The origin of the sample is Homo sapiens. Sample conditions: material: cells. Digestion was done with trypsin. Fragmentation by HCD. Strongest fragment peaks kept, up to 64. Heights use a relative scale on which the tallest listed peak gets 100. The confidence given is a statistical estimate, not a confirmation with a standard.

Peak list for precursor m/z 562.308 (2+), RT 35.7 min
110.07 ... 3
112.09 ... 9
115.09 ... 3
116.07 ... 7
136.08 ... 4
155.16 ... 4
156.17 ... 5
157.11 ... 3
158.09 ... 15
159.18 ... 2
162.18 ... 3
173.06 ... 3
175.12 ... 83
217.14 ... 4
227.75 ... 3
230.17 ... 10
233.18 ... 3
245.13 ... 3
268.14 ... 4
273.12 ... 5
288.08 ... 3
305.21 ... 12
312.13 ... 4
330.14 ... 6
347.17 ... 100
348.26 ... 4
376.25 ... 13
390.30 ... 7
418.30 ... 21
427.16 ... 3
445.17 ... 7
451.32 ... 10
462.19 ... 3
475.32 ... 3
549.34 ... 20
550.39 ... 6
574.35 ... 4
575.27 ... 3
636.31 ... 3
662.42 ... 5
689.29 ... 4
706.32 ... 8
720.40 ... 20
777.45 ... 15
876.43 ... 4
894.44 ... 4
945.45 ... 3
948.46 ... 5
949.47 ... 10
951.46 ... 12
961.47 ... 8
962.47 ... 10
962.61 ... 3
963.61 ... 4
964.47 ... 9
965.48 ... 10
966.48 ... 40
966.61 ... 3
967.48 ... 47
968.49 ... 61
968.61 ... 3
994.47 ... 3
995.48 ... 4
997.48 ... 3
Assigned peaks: 175.12 y1 +R, 347.17 y3 +GD, 462.19 y4 +D, 575.27 y5 +L, 706.32 y6 +M, 418.30 b1 +[+304.2071]-L, 549.34 b2 +M, 662.42 b3 +L, 777.45 b4 +D, 157.11 y1-H2O, 158.09 y1-NH3, 273.12 y2-NH3, 330.14 y3-NH3, 445.17 y4-NH3, 689.29 y6-NH3, 390.30 a1, 173.06 internal DG, 217.14 internal ML-CO, 245.13 internal ML, 288.08 internal DGD, 112.09 immonium R-NH3, 305.21 tag ion
Shortlist:
1. [+304.2071]-LMLDGDR: 99%
Modified residues: a TMTpro tag on the N-terminus
Elemental formula: C41[13C]7H83N11[15N]2O15S
Calculated monoisotopic mass: 1122.6028 Da
Intensity explained: 48%
Taxon: Homo sapiens
Measured neutral mass: 1122.601 Da
Residues whose order the peaks leave open: G5-D6